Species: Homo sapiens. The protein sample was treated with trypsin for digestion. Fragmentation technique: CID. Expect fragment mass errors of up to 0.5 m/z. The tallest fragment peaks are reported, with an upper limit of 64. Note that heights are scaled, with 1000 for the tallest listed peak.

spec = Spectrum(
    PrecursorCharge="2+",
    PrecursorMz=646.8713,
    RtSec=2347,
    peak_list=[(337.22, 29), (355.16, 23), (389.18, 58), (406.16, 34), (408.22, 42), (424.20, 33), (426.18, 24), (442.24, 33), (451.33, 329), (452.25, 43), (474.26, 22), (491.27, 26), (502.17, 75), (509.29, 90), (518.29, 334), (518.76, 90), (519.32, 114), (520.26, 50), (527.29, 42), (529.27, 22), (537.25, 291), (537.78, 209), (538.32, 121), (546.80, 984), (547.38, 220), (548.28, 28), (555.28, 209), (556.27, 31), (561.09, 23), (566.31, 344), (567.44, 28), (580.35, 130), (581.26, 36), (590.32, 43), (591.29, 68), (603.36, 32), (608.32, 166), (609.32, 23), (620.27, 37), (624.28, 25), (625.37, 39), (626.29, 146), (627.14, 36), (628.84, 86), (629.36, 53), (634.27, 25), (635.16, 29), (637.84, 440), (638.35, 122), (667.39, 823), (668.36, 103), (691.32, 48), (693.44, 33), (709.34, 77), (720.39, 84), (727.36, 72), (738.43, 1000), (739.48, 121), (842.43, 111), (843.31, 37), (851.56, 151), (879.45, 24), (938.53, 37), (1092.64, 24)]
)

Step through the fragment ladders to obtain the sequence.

The precursor at m/z 646.8713, charge 2+, has a neutral mass of 1291.728 Da.

Reading from the C-terminal end, the y series starts at water plus a proton (19.018):
y1 451.33: +432.31 = K(+304.21)
y2 566.31: +114.98 = D
y3 667.39: +101.08 = T
y4 738.43: +71.04 = A
y5 851.56: +113.13 = L/I
y6 938.53: +86.97 = S
y8 1092.64: +154.11 = a gap that fits G + P (order open)
Between the last y ion and the whole peptide (MH+): 200.10 = a gap that fits A + E, or L/I + S, or T + V (order open)

Starting from a proton (1.007), the b series reads from the N-terminus:
b 355.16: +354.15 = an unresolved gap
b 442.24: +87.08 = S
b 555.28: +113.04 = L/I
b 626.29: +71.01 = A
b 727.36: +101.07 = T
b 842.43: +115.07 = D
Subtracting water and the last b ion from MH+: 432.29 = K(+304.21)

Partial sequence: (200.10 Da)(154.11 Da)SLATDK[TMTpro]. I and L are not distinguished.

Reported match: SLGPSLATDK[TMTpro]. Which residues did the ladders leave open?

SL accounts for the 200.10 gap (calc. 200.116).
GP accounts for the 154.11 gap (calc. 154.074).
Total: 1291.731 Da calculated, 1291.728 Da from the precursor.

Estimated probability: 99%
Peaks accounted for: b4-H2O at 337.22 | b4 at 355.16 | b5-H2O at 424.20 | b5 at 442.24 | y1 at 451.33 | y1+i at 452.25 | y7-H2O(2+) at 509.29 | y7(2+) at 518.29 | a6 at 527.29 | b6-H2O at 537.25 | y8-H2O(2+) at 537.78 | y8(2+) at 546.80 | b6 at 555.28 | b6+i at 556.27 | y2 at 566.31 | y2+i at 567.44 | y9(2+) at 603.36 | b7-H2O at 608.32 | b7-H2O+i at 609.32 | b7 at 626.29 | b7+i at 627.14 | p-H2O(2+) at 637.84 | y3 at 667.39 | y3+i at 668.36 | b8-H2O at 709.34 | y4-H2O at 720.39 | b8 at 727.36 | y4 at 738.43 | y4+i at 739.48 | b9 at 842.43 | b9+i at 843.31 | y5 at 851.56 | y6 at 938.53 | y8 at 1092.64